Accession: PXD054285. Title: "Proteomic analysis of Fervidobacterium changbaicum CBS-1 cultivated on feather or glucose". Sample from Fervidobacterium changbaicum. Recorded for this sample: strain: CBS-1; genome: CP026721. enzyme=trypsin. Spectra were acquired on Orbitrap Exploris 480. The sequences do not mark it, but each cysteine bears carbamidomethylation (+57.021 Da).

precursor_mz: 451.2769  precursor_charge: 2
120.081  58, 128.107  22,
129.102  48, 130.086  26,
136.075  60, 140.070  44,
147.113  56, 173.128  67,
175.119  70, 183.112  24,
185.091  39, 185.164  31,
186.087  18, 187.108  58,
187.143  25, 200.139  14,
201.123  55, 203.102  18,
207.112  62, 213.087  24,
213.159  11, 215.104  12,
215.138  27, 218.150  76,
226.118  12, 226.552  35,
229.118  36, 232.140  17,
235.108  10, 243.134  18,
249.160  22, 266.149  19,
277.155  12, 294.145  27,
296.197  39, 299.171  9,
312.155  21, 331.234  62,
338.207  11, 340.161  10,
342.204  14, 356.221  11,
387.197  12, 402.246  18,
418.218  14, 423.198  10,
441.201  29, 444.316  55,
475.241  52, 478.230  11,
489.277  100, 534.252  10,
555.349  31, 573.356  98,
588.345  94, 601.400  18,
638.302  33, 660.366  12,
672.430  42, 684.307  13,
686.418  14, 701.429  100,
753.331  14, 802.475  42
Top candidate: VTLVSGGIR - 0.99
Modifications: none; Bond coverage: 6 of 8; Protein: Peptidase M55 (CBS1_07985, A0ABX5QTF9); Organism: Fervidobacterium changbaicum; Neutral mass: 900.539 Da; Peptide ends: one end was not made by the enzyme
Identified fragments: 175.12: y1; 402.25: y4; 489.28: y5; 588.35: y6; 701.43: y7; 802.48: y8; 201.12: b2; 183.11: b2-H2O; 296.20: b3-H2O; 173.13: a2